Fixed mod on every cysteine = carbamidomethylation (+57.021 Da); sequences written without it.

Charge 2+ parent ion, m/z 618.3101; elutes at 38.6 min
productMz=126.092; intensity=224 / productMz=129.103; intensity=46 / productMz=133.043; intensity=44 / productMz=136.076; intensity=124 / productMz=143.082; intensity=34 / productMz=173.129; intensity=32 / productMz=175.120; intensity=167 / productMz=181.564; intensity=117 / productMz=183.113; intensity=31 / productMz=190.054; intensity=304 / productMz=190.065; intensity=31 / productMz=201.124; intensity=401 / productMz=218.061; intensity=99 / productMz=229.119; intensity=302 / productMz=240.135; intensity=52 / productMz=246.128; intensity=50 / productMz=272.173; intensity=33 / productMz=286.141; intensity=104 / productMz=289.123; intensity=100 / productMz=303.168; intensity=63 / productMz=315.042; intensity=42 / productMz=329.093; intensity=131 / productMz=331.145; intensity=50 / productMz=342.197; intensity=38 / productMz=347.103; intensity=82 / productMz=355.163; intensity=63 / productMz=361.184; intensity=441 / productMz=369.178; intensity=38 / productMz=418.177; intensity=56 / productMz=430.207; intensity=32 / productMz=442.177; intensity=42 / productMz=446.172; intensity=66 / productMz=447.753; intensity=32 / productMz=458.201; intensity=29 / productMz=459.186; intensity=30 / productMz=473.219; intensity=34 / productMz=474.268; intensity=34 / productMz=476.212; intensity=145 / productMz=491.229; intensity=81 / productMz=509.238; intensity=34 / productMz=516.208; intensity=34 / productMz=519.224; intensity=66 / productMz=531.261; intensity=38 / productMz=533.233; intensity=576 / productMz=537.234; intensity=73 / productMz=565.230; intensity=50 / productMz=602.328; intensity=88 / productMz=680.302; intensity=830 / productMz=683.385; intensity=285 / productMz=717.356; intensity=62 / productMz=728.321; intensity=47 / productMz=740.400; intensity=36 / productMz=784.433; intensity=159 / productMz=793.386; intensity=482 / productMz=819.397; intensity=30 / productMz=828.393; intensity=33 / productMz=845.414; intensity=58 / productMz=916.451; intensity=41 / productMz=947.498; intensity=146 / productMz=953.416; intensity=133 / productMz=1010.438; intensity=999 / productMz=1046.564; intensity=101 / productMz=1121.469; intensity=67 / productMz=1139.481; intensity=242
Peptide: [+42.0106]-M[+15.9949]VYTPSK[+42.0106]GPR
Confidence: 0.99
Alternative assignments: nothing close
Modified residues: acetylation on the N-terminus, oxidation on M1 and acetylation on K7 | Formula: C54H86N14O17S | Theoretical neutral mass: 1234.6016 Da | Mass error: +3.3 ppm | Intensity explained: 20% | Stretches of unproven order: P5-G8
Fragment annotation:
productMz=126.092; intensity=224; ion=imm. K(ac)-NH3 / productMz=129.103; intensity=46; ion=? / productMz=133.043; intensity=44; ion=? / productMz=136.076; intensity=124; ion=imm. Y / productMz=143.082; intensity=34; ion=? / productMz=173.129; intensity=32; ion=? / productMz=175.120; intensity=167; ion=y1 / productMz=181.564; intensity=117; ion=? / productMz=183.113; intensity=31; ion=? / productMz=190.054; intensity=304; ion=b1 / productMz=190.065; intensity=31; ion=? / productMz=201.124; intensity=401; ion=? / productMz=218.061; intensity=99; ion=? / productMz=229.119; intensity=302; ion=? / productMz=240.135; intensity=52; ion=? / productMz=246.128; intensity=50; ion=? / productMz=272.173; intensity=33; ion=y2 / productMz=286.141; intensity=104; ion=? / productMz=289.123; intensity=100; ion=b2 / productMz=303.168; intensity=63; ion=? / productMz=315.042; intensity=42; ion=? / productMz=329.093; intensity=131; ion=? / productMz=331.145; intensity=50; ion=? / productMz=342.197; intensity=38; ion=y6^2+ / productMz=347.103; intensity=82; ion=? / productMz=355.163; intensity=63; ion=? / productMz=361.184; intensity=441; ion=? / productMz=369.178; intensity=38; ion=? / productMz=418.177; intensity=56; ion=? / productMz=430.207; intensity=32; ion=? / productMz=442.177; intensity=42; ion=? / productMz=446.172; intensity=66; ion=? / productMz=447.753; intensity=32; ion=? / productMz=458.201; intensity=29; ion=? / productMz=459.186; intensity=30; ion=? / productMz=473.219; intensity=34; ion=? / productMz=474.268; intensity=34; ion=? / productMz=476.212; intensity=145; ion=? / productMz=491.229; intensity=81; ion=? / productMz=509.238; intensity=34; ion=? / productMz=516.208; intensity=34; ion=? / productMz=519.224; intensity=66; ion=? / productMz=531.261; intensity=38; ion=? / productMz=533.233; intensity=576; ion=? / productMz=537.234; intensity=73; ion=? / productMz=565.230; intensity=50; ion=? / productMz=602.328; intensity=88; ion=? / productMz=680.302; intensity=830; ion=? / productMz=683.385; intensity=285; ion=y6 / productMz=717.356; intensity=62; ion=? / productMz=728.321; intensity=47; ion=? / productMz=740.400; intensity=36; ion=? / productMz=784.433; intensity=159; ion=y7 / productMz=793.386; intensity=482; ion=? / productMz=819.397; intensity=30; ion=? / productMz=828.393; intensity=33; ion=? / productMz=845.414; intensity=58; ion=? / productMz=916.451; intensity=41; ion=? / productMz=947.498; intensity=146; ion=y8 / productMz=953.416; intensity=133; ion=? / productMz=1010.438; intensity=999; ion=? / productMz=1046.564; intensity=101; ion=y9 / productMz=1121.469; intensity=67; ion=? / productMz=1139.481; intensity=242; ion=?

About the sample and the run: Sample origin: Saccharomyces cerevisiae. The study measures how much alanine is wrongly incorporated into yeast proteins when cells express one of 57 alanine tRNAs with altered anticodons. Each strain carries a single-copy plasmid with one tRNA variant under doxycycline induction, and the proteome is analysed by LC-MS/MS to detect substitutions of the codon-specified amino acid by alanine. Recorded for this sample: material: cells; medium: medium lacking leucine and uracil. Cleavage enzyme: trypsin. Fragment spectra were generated by HCD and measured on Orbitrap Eclipse.